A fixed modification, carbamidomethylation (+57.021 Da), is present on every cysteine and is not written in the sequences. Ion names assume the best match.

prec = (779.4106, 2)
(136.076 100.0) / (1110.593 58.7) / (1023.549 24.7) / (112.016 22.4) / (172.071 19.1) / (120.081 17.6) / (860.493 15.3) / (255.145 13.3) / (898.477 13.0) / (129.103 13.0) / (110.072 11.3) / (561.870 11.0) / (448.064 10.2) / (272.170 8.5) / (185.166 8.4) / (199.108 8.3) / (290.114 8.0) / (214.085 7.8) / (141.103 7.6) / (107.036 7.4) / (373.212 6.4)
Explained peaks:
272.170 → y2 +PR
860.493 → y8
1023.549 → y9 +Y
1110.593 → y10 +S
172.071 → b2 +GN
255.145 → y2-NH3
120.081 → immonium F
136.076 → immonium Y
Hits: {"GNYLSYILFGASPR": 0.90}
Modified residues: none
Molecular formula: C73H108N18O20
Calculated monoisotopic mass: 1556.7987 Da
Bonds covered: 5 of 13
Measured neutral mass: 1556.807 Da

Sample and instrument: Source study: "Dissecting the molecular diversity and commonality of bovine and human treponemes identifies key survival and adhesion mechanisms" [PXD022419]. Sample conditions: organism: Treponema pedis; material: cell pellet. The digesting enzyme was trypsin. Recorded on Q Exactive.